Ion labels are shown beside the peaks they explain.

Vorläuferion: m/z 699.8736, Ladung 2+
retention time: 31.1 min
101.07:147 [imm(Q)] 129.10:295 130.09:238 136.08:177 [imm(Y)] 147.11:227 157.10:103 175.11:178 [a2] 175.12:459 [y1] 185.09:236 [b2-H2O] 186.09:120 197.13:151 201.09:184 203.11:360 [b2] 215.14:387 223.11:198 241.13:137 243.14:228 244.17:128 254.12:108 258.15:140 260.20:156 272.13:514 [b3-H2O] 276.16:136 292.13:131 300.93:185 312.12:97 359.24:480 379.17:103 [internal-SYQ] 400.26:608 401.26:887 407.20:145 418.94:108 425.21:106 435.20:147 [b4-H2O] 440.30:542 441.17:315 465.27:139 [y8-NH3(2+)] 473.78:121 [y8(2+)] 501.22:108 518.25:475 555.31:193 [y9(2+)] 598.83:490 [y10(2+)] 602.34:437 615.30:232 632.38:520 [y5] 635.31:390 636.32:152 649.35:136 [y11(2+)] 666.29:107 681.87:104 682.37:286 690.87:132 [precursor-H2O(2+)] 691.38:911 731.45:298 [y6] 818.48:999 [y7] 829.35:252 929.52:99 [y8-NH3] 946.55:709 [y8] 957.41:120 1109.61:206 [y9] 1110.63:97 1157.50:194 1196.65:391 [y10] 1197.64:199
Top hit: TTSYQSVSEIKR 99%
Formula: C59H99N17O22 | Precursor mass error: +12.6 ppm | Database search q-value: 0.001 | Residues the ladder does not order: S8-K11
Probably co-isolated: ELAEQYNM[Oxidation]EEK, charge 2, m/z 700.31; its peaks: y1 147.11, b2 243.14, y5 666.29, y6 829.35, y7 957.41, y9 1157.50

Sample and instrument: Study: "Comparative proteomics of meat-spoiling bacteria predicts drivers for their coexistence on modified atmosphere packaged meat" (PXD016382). The sample: material: bacterial cells; medium: meat simulation medium; time: exponential growth phase. The digest was prepared with trypsin. Tandem mass spectra were obtained on Q Exactive HF-X by means of HCD fragmentation.